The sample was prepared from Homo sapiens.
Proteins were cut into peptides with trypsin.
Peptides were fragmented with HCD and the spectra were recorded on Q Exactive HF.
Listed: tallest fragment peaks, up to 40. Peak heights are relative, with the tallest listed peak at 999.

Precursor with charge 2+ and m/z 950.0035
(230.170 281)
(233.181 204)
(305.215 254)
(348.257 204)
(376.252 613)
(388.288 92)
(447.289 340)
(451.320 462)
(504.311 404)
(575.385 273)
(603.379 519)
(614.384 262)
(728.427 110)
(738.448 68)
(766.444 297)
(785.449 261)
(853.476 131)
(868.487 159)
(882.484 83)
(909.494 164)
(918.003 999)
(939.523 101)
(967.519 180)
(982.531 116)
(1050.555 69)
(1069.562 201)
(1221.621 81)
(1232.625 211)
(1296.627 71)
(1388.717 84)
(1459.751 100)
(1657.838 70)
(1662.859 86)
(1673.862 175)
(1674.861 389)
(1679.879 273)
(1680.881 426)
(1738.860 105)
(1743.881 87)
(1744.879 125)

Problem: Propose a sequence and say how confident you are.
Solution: [+304.2071]-AAGVYSNM[+15.9949]GNYK[+304.2071] (confidence 99%)

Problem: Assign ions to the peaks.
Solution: y1+ 451.320 | y2+ 614.384 | y3+ 728.427 | y4+ 785.449 | y8+ 1296.627 | b1+ 376.252 | b2+ 447.289 | b3+ 504.311 | b4+ 603.379 | b5+ 766.444 | b6+ 853.476 | b7+ 967.519 | y5-CH4SO+ 868.487 | y6-CH4SO+ 982.531 | y7-CH4SO+ 1069.562 | y8-CH4SO+ 1232.625 | y10-CH4SO+ 1388.717 | y11-CH4SO+ 1459.751 | b8-CH4SO+ 1050.555 | b10-CH4SO+ 1221.621 | a1+ 348.257 | a4+ 575.385 | a5+ 738.448 | a7+ 939.523 | precursor-CH4SO++ 918.003 | cleaved tag 305.215

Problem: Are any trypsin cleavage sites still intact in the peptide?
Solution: It has none.